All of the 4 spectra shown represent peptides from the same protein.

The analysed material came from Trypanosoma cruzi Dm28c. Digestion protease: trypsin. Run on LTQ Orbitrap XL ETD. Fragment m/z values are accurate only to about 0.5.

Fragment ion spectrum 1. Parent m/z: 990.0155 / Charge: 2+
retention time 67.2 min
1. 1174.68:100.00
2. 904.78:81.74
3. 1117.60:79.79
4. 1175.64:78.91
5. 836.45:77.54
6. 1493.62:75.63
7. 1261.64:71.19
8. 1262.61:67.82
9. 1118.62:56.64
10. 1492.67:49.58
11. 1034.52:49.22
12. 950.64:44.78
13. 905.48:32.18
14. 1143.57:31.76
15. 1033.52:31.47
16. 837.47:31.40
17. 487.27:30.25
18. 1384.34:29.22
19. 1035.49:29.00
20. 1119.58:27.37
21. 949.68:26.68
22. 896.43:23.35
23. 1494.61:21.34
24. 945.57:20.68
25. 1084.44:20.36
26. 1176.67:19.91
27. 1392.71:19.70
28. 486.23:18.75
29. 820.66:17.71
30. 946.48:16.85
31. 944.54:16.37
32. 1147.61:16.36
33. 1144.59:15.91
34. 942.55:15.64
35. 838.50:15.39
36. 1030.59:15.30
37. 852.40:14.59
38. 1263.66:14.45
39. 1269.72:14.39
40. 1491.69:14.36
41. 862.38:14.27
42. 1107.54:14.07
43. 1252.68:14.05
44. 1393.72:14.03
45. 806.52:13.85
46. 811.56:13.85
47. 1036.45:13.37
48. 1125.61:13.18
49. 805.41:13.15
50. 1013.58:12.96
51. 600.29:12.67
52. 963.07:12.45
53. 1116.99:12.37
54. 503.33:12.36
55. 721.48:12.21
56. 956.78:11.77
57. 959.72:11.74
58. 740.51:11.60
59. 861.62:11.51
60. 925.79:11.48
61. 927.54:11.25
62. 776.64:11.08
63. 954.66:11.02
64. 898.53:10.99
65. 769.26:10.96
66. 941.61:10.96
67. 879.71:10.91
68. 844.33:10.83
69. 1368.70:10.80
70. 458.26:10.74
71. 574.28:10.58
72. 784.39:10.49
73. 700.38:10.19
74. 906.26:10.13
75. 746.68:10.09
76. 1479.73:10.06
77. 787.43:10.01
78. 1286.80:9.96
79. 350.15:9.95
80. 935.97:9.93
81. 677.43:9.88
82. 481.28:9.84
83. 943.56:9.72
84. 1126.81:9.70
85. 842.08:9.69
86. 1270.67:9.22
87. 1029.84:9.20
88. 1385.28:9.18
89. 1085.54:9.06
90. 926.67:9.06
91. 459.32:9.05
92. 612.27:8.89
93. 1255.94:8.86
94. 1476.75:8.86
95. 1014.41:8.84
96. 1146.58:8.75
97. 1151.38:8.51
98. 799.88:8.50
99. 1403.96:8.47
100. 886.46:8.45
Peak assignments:
503.33,y5
574.28,y6
721.48,y7
836.45,y8
949.68,y9
1117.60,y11
1174.68,y12
1261.64,y13
1392.71,y14
1479.73,y15
740.51,y15++
954.66,y19++
805.41,b8
862.38,b9
1143.57,b12
1476.75,b15
700.38,b7-H2O
787.43,b8-H2O
844.33,b9-H2O
1125.61,b12-H2O
837.47,y8 M+1
1118.62,y11 M+1
1126.81,b12-H2O M+1
1144.59,b12 M+1
1175.64,y12 M+1
1262.61,y13 M+1
1393.72,y14 M+1
Rank 1: AILDSSMSGPAIDFAGSVIK
Certainty: very strong

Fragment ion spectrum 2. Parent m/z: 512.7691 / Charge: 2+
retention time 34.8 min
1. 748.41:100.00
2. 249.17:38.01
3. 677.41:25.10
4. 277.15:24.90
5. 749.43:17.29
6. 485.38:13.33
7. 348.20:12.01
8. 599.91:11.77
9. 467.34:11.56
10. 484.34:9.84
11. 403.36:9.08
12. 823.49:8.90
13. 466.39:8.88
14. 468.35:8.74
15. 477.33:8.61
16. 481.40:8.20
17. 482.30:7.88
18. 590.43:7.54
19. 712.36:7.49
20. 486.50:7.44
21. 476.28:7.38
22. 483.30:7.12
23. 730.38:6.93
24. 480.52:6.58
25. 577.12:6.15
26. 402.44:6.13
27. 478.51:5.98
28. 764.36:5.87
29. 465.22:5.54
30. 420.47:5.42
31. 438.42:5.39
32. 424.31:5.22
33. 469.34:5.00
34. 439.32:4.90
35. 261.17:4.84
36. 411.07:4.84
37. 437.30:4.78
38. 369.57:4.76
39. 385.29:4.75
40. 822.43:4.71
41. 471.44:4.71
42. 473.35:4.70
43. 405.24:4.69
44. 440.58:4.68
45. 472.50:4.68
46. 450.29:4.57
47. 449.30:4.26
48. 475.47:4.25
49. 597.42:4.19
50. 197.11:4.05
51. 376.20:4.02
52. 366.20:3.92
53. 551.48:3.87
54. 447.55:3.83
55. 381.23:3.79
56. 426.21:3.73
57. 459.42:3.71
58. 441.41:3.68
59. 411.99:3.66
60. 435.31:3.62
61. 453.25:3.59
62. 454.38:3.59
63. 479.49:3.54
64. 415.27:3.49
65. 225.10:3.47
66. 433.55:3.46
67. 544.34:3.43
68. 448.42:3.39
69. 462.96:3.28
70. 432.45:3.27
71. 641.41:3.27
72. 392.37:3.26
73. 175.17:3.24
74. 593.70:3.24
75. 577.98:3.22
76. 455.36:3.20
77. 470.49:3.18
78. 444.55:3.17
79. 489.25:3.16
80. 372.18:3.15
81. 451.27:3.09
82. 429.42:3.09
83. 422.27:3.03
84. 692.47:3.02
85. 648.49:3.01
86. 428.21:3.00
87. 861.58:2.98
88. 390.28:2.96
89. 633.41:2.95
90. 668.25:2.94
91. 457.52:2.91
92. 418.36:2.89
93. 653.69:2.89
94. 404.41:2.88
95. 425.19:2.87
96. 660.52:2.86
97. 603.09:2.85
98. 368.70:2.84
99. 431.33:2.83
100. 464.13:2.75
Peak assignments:
261.17,y2
376.20,y3
489.25,y4
590.43,y5
677.41,y6
748.41,y7
277.15,b2
348.20,b3
435.31,b4
764.36,b7
730.38,y7-H2O
249.17,a2
749.43,y7 M+1
Rank 1: YLASTLDNK
Certainty: very strong

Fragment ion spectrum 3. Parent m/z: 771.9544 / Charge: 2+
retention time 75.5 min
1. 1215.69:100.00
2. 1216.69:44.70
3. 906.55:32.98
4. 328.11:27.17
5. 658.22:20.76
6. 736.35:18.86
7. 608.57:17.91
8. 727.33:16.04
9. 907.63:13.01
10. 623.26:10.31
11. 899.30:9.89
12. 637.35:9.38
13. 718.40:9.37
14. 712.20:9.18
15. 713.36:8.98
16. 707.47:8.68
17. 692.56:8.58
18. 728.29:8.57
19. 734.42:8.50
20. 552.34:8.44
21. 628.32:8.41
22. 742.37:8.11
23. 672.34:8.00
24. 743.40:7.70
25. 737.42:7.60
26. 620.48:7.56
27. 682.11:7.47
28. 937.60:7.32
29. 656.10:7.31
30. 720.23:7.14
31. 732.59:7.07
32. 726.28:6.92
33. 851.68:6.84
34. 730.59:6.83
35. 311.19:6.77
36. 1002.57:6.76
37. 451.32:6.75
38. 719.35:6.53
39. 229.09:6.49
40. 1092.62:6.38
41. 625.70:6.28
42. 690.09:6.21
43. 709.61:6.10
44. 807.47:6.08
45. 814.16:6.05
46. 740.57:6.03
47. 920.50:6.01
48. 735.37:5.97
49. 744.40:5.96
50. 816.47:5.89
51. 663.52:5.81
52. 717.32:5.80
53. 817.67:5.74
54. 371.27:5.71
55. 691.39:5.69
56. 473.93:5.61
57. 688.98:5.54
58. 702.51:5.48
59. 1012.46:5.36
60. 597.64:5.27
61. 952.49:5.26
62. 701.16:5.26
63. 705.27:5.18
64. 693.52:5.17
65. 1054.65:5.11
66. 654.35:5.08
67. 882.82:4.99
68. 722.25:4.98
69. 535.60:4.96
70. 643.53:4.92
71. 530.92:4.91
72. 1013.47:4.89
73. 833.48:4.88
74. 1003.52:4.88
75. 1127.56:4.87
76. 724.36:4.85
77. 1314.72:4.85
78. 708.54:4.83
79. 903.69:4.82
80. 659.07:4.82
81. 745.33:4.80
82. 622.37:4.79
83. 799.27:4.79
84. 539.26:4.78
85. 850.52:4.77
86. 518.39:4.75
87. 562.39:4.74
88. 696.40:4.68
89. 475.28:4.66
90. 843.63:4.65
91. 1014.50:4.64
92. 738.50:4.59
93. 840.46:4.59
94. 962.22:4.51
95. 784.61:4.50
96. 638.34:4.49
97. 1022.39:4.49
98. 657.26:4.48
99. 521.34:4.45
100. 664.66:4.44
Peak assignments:
451.32,y3
552.34,y4
623.26,y5
736.35,y6
906.55,y8
1215.69,y11
608.57,y11++
1314.72,y12
658.22,y12++
229.09,b2
328.11,b3
637.35,b6
807.47,b8
920.50,b9
1092.62,b11
718.40,y6-H2O
638.34,b6 M+1
737.42,y6 M+1
907.63,y8 M+1
1216.69,y11 M+1
Rank 1: NNVPIVGLLATYLR
Certainty: very strong

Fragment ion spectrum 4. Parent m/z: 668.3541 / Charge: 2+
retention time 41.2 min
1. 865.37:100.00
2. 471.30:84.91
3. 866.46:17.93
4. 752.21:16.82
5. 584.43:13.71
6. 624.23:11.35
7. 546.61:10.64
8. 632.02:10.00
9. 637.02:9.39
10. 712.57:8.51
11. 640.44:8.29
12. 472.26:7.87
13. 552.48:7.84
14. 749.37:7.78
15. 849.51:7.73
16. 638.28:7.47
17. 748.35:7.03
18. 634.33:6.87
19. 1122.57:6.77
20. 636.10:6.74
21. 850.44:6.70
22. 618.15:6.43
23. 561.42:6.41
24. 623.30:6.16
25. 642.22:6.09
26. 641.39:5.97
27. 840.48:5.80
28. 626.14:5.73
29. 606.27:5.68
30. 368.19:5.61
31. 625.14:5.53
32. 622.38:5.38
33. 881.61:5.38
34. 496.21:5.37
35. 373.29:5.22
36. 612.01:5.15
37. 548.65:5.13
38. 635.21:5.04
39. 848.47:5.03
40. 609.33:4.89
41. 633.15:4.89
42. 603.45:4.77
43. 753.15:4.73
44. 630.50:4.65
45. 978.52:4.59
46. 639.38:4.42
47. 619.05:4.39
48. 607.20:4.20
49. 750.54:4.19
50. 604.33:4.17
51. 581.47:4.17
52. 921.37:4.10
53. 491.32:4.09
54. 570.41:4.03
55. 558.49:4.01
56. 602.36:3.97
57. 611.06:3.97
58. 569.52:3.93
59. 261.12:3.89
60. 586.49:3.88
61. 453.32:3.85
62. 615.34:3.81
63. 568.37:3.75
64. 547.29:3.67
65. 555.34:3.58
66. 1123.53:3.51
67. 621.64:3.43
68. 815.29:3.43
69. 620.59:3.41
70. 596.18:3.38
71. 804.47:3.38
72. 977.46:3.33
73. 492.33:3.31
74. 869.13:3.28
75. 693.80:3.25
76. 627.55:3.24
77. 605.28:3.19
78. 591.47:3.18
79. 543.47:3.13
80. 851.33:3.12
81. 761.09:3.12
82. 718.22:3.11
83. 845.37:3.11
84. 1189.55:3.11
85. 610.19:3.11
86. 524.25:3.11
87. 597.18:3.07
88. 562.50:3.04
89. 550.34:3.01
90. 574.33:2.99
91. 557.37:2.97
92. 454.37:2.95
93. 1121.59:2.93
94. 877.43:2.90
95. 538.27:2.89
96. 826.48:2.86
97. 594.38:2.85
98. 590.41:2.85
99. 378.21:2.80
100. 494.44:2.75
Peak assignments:
261.12,y2
471.30,y4
584.43,y5
712.57,y6
840.48,y7
368.19,b3
496.21,b4
624.23,b5
752.21,b6
865.37,b7
1189.55,b10
606.27,b5-H2O
848.47,b7-NH3
472.26,y4 M+1
625.14,b5 M+1
753.15,b6 M+1
866.46,b7 M+1
Rank 1: (-17.03)-QQQQQQLPINK
Certainty: very strong

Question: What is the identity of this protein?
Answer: CCR4-Not complex component Not1 C-terminal domain-containing protein (TCDM_05608, V5BMX9).

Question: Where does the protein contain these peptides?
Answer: NNVPIVGLLATYLR (26-39), AILDSSMSGPAIDFAGSVIK (196-215), QQQQQQLPINK (517-527), YLASTLDNK (800-808).

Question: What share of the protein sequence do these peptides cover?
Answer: 54 out of 940 residues (6%).